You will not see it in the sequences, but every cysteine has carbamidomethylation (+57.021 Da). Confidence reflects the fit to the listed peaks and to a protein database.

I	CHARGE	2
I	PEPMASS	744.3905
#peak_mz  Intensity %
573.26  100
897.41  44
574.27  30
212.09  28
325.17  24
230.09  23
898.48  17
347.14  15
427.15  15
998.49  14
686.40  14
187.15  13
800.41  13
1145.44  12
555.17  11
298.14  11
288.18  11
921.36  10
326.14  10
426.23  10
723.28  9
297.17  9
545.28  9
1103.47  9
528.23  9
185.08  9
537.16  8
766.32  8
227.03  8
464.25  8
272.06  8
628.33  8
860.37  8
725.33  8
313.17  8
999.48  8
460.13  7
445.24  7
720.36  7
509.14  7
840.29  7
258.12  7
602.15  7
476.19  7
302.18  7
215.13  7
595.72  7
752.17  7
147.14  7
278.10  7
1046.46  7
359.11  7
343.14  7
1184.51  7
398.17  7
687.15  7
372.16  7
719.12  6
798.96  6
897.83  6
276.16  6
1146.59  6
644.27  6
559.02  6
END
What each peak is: 573.26 [y5] | 897.41 [y8] | 574.27 [y5+i] | 212.09 [b3-H2O] | 325.17 [b4-H2O] | 230.09 [b3] | 347.14 [y3] | 998.49 [y9] | 686.40 [y6] | 800.41 [y7] | 1145.44 [y10] | 555.17 [y5-H2O] | 999.48 [y9+i] | 258.12 [y2-H2O] | 476.19 [y4] | 147.14 [y1] | 343.14 [b4] | 276.16 [y2] | 1146.59 [y10+i]
Possible identities:
1. GATLFTPNIPEAEK | 0.99
Theoretical neutral mass: 1486.7668 Da
Share of listed intensity explained: 50%
Backbone bonds with an ion: 11 of 13
From protein: RfaE bifunctional protein (Tery_3495, Q10YT9)
Protein positions: 210-223
Taxon: Trichodesmium erythraeum
Neutral mass: 1486.766 Da
Residues the ladder does not order: G1-T3

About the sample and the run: Sample: Trichodesmium erythraeum IMS101. Experimental condition: strain: IMS101. Protease for the digest: trypsin. Spectra were acquired on Orbitrap Fusion. The fragment scans are low resolution (about ±0.5 m/z).